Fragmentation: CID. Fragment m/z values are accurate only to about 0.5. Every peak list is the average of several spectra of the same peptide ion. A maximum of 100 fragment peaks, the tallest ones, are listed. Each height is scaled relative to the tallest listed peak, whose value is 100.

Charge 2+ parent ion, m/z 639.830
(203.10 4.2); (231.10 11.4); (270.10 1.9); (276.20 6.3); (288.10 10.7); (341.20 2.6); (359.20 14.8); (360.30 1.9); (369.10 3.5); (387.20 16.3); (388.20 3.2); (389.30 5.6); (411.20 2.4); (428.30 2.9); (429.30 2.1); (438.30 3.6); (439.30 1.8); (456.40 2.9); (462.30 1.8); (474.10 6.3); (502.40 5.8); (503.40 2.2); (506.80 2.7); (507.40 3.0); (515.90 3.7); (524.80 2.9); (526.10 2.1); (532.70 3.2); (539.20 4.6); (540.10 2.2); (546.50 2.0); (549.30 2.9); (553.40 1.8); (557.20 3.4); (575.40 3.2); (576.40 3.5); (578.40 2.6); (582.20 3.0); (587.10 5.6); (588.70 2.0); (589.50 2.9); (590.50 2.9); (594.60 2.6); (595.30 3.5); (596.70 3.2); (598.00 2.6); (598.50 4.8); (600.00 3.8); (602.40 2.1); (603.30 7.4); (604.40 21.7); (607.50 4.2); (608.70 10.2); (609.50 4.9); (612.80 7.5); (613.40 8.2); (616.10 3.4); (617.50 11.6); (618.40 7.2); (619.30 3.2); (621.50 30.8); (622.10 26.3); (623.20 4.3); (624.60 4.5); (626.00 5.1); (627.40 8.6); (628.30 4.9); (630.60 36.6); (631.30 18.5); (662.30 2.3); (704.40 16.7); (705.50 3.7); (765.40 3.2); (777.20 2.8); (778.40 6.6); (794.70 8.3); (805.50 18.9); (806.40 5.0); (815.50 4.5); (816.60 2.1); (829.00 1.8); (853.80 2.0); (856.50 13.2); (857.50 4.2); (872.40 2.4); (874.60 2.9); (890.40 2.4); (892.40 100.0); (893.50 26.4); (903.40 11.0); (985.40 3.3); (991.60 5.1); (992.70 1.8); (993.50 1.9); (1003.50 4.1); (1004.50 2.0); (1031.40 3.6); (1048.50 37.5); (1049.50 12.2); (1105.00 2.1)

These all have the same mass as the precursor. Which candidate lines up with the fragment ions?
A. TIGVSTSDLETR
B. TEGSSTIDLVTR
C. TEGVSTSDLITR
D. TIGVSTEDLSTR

Choose C, TEGVSTSDLITR. Number of matched b and y ions: 8 for A, 12 for B, 21 for C and 7 for D.

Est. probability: 99%
Annotation:
276.20,y2
389.30,y3
502.40,y4
617.50,y5
704.40,y6
805.50,y7
892.40,y8
991.60,y9
1048.50,y10
231.10,b2
288.10,b3
387.20,b4
575.40,b6
662.30,b7
890.40,b9
1003.50,b10
270.10,b3-H2O
369.10,b4-H2O
557.20,b6-H2O
872.40,b9-H2O
985.40,b10-H2O
203.10,a2
359.20,a4
630.60,p-H2O²⁺
388.20,b4 13C
503.40,y4 13C
705.50,y6 13C
806.40,y7 13C
893.50,y8 13C
992.70,y9 13C
1004.50,b10 13C
1049.50,y10 13C